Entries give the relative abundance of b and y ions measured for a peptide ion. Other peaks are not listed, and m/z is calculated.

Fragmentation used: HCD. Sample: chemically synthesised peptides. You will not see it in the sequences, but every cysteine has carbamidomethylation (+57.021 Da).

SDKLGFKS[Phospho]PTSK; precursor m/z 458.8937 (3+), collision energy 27
mz: 147.113 | int: 37 | ion: y1;
mz: 203.066 | int: 22 | ion: b2;
mz: 216.626 | int: 6 | ion: y4^2;
mz: 234.145 | int: 27 | ion: y2;
mz: 251.137 | int: 78 | ion: b5^2;
mz: 331.161 | int: 7 | ion: b3;
mz: 335.193 | int: 10 | ion: y3;
mz: 364.173 | int: 9 | ion: y6^2;
mz: 388.719 | int: 24 | ion: b7^2;
mz: 432.245 | int: 100 | ion: y4;
mz: 437.707 | int: 9 | ion: y7^2;
mz: 444.245 | int: 24 | ion: b4;
mz: 466.218 | int: 34 | ion: y8^2;
mz: 472.218 | int: 16 | ion: b8^2;
mz: 501.267 | int: 54 | ion: b5;
mz: 522.760 | int: 33 | ion: y9^2;
mz: 586.807 | int: 40 | ion: y10^2;
mz: 599.244 | int: 18 | ion: y5;
mz: 644.321 | int: 44 | ion: y11^2;
mz: 648.335 | int: 36 | ion: b6;
mz: 727.339 | int: 8 | ion: y6;
mz: 776.430 | int: 41 | ion: b7;
mz: 931.428 | int: 5 | ion: y8;
mz: 1044.513 | int: 5 | ion: y9

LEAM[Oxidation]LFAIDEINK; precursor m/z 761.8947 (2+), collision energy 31
mz: 147.113 | int: 16 | ion: y1;
mz: 243.134 | int: 68 | ion: b2;
mz: 261.156 | int: 55 | ion: y2;
mz: 314.171 | int: 50 | ion: b3;
mz: 374.240 | int: 20 | ion: y3;
mz: 461.206 | int: 30 | ion: b4;
mz: 503.282 | int: 22 | ion: y4;
mz: 574.291 | int: 4 | ion: b5;
mz: 618.309 | int: 43 | ion: y5;
mz: 721.359 | int: 6 | ion: b6;
mz: 731.393 | int: 35 | ion: y6;
mz: 792.396 | int: 4 | ion: b7;
mz: 802.430 | int: 79 | ion: y7;
mz: 949.499 | int: 100 | ion: y8;
mz: 1062.583 | int: 52 | ion: y9;
mz: 1209.618 | int: 11 | ion: y10;
mz: 1280.656 | int: 18 | ion: y11;
mz: 1409.698 | int: 4 | ion: y12

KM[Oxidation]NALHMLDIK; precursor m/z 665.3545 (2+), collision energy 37
mz: 147.113 | int: 88 | ion: y1;
mz: 260.197 | int: 100 | ion: y2;
mz: 276.138 | int: 8 | ion: b2;
mz: 356.184 | int: 36 | ion: b6^2;
mz: 375.224 | int: 18 | ion: y3;
mz: 421.704 | int: 10 | ion: b7^2;
mz: 478.246 | int: 4 | ion: b8^2;
mz: 488.308 | int: 18 | ion: y4;
mz: 535.760 | int: 36 | ion: b9^2;
mz: 574.302 | int: 16 | ion: b5;
mz: 592.302 | int: 4 | ion: b10^2;
mz: 601.307 | int: 4 | ion: y10^2;
mz: 619.348 | int: 30 | ion: y5;
mz: 711.361 | int: 18 | ion: b6;
mz: 756.407 | int: 33 | ion: y6;
mz: 842.401 | int: 8 | ion: b7;
mz: 869.491 | int: 15 | ion: y7;
mz: 940.528 | int: 10 | ion: y8;
mz: 1054.571 | int: 19 | ion: y9;
mz: 1070.512 | int: 12 | ion: b9;
mz: 1201.607 | int: 4 | ion: y10

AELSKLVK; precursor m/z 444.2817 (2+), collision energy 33
mz: 147.113 | int: 59 | ion: y1;
mz: 201.087 | int: 89 | ion: b2;
mz: 246.181 | int: 23 | ion: y2;
mz: 287.700 | int: 1 | ion: y5^2;
mz: 314.171 | int: 5 | ion: b3;
mz: 344.242 | int: 20 | ion: y6^2;
mz: 359.265 | int: 26 | ion: y3;
mz: 401.203 | int: 4 | ion: b4;
mz: 408.763 | int: 9 | ion: y7^2;
mz: 487.360 | int: 19 | ion: y4;
mz: 529.298 | int: 4 | ion: b5;
mz: 574.392 | int: 78 | ion: y5;
mz: 642.382 | int: 14 | ion: b6;
mz: 687.476 | int: 100 | ion: y6;
mz: 741.451 | int: 5 | ion: b7;
mz: 816.519 | int: 16 | ion: y7

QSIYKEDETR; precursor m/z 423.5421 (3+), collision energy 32
mz: 175.119 | int: 19 | ion: y1;
mz: 216.098 | int: 5 | ion: b2;
mz: 276.167 | int: 58 | ion: y2;
mz: 389.190 | int: 41 | ion: y6^2;
mz: 405.209 | int: 39 | ion: y3;
mz: 470.722 | int: 41 | ion: y7^2;
mz: 520.236 | int: 54 | ion: y4;
mz: 527.264 | int: 5 | ion: y8^2;
mz: 570.780 | int: 5 | ion: y9^2;
mz: 649.279 | int: 100 | ion: y5;
mz: 777.374 | int: 26 | ion: y6;
mz: 940.437 | int: 12 | ion: y7

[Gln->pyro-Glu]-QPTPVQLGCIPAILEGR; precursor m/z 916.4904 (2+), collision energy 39
mz: 175.119 | int: 17 | ion: y1;
mz: 209.092 | int: 3 | ion: b2;
mz: 232.140 | int: 41 | ion: y2;
mz: 310.140 | int: 6 | ion: b3;
mz: 361.183 | int: 20 | ion: y3;
mz: 407.193 | int: 9 | ion: b4;
mz: 474.267 | int: 28 | ion: y4;
mz: 506.261 | int: 39 | ion: b5;
mz: 587.351 | int: 8 | ion: y5;
mz: 634.320 | int: 11 | ion: b6;
mz: 658.388 | int: 5 | ion: y6;
mz: 747.404 | int: 9 | ion: b7;
mz: 755.441 | int: 84 | ion: y7;
mz: 868.525 | int: 15 | ion: y8;
mz: 1028.556 | int: 14 | ion: y9;
mz: 1085.577 | int: 100 | ion: y10;
mz: 1198.661 | int: 46 | ion: y11;
mz: 1326.720 | int: 28 | ion: y12;
mz: 1425.788 | int: 3 | ion: y13

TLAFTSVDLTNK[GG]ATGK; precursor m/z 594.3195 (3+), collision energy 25
mz: 147.113 | int: 4 | ion: y1;
mz: 204.134 | int: 4 | ion: y2;
mz: 215.139 | int: 44 | ion: b2;
mz: 286.176 | int: 13 | ion: b3;
mz: 305.182 | int: 7 | ion: y3;
mz: 376.219 | int: 5 | ion: y4;
mz: 417.227 | int: 3 | ion: y7^2;
mz: 433.245 | int: 1 | ion: b4;
mz: 473.769 | int: 2 | ion: y8^2;
mz: 531.283 | int: 3 | ion: y9^2;
mz: 580.817 | int: 3 | ion: y10^2;
mz: 618.357 | int: 5 | ion: y5;
mz: 624.333 | int: 11 | ion: y11^2;
mz: 674.857 | int: 31 | ion: y12^2;
mz: 732.400 | int: 11 | ion: y6;
mz: 748.391 | int: 30 | ion: y13^2;
mz: 783.910 | int: 100 | ion: y14^2;
mz: 833.448 | int: 16 | ion: y7;
mz: 835.420 | int: 5 | ion: b8;
mz: 840.452 | int: 2 | ion: y15^2;
mz: 946.532 | int: 8 | ion: y8;
mz: 1061.559 | int: 20 | ion: y9;
mz: 1160.627 | int: 6 | ion: y10;
mz: 1247.659 | int: 7 | ion: y11;
mz: 1348.707 | int: 2 | ion: y12

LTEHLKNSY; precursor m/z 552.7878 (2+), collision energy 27
mz: 182.081 | int: 44 | ion: y1;
mz: 215.139 | int: 40 | ion: b2;
mz: 269.113 | int: 60 | ion: y2;
mz: 381.201 | int: 48 | ion: y6^2;
mz: 383.156 | int: 16 | ion: y3;
mz: 418.735 | int: 16 | ion: b7^2;
mz: 445.722 | int: 56 | ion: y7^2;
mz: 462.251 | int: 80 | ion: b8^2;
mz: 481.241 | int: 40 | ion: b4;
mz: 496.246 | int: 100 | ion: y8^2;
mz: 511.251 | int: 52 | ion: y4;
mz: 594.325 | int: 48 | ion: b5;
mz: 624.335 | int: 52 | ion: y5;
mz: 722.420 | int: 28 | ion: b6;
mz: 761.394 | int: 68 | ion: y6;
mz: 836.462 | int: 24 | ion: b7;
mz: 890.437 | int: 60 | ion: y7;
mz: 923.495 | int: 20 | ion: b8;
mz: 991.484 | int: 32 | ion: y8

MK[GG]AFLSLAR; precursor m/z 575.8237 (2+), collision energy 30
mz: 175.119 | int: 4 | ion: y1;
mz: 246.156 | int: 3 | ion: y2;
mz: 359.240 | int: 2 | ion: y3;
mz: 374.186 | int: 14 | ion: b2;
mz: 445.223 | int: 9 | ion: b3;
mz: 446.272 | int: 13 | ion: y4;
mz: 510.303 | int: 19 | ion: y8^2;
mz: 559.356 | int: 15 | ion: y5;
mz: 592.291 | int: 3 | ion: b4;
mz: 705.375 | int: 3 | ion: b5;
mz: 706.425 | int: 32 | ion: y6;
mz: 777.462 | int: 100 | ion: y7;
mz: 905.491 | int: 1 | ion: b7;
mz: 1019.600 | int: 7 | ion: y8